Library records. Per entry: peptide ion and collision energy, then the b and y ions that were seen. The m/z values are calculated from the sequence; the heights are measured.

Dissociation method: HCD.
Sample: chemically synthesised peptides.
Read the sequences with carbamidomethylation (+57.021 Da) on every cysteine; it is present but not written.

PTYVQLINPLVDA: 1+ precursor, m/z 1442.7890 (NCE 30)
199.108 / 0.06 b(2)
362.171 / 0.33 b(3)
461.239 / 0.41 b(4)
514.287 / 0.22 y(5)
589.298 / 0.70 b(5)
628.330 / 0.08 y(6)
702.382 / 1.00 b(6)
815.466 / 0.45 b(7)
929.509 / 0.18 b(8)
1026.562 / 0.05 b(9)
1139.646 / 0.06 b(10)

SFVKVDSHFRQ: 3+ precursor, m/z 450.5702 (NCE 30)
147.076 / 0.12 y(1)
235.108 / 0.51 b(2)
294.156 / 0.17 y(4)²⁺
303.178 / 0.08 y(2)
334.176 / 0.06 b(3)
337.672 / 0.55 y(5)²⁺
395.186 / 0.10 y(6)²⁺
444.720 / 0.36 y(7)²⁺
450.246 / 1.00 y(3)
508.767 / 0.95 y(8)²⁺
558.301 / 0.77 y(9)²⁺
561.340 / 0.05 b(5)
587.305 / 0.13 y(4)
631.836 / 0.08 y(10)²⁺
674.337 / 0.24 y(5)
676.366 / 0.15 b(6)
763.398 / 0.03 b(7)
789.364 / 0.33 y(6)
888.432 / 0.43 y(7)
1016.527 / 0.03 y(8)

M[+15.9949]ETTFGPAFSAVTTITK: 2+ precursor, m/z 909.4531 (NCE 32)
147.113 / 0.06 y(1)
248.160 / 0.13 y(2)
277.085 / 0.61 b(2)
361.245 / 0.06 y(3)
378.133 / 0.26 b(3)
462.292 / 0.09 y(4)
479.181 / 0.07 b(4)
563.340 / 0.28 y(5)
568.322 / 0.08 y(11)²⁺
596.832 / 0.02 y(12)²⁺
662.408 / 0.11 y(6)
670.366 / 0.02 y(13)²⁺
683.271 / 0.03 b(6)
720.890 / 0.02 y(14)²⁺
733.445 / 0.10 y(7)
820.477 / 0.26 y(8)
967.546 / 0.16 y(9)
1038.583 / 0.06 y(10)
1135.636 / 0.60 y(11)
1192.657 / 1.00 y(12)
1339.726 / 0.30 y(13)
1440.773 / 0.17 y(14)
1541.821 / 0.07 y(15)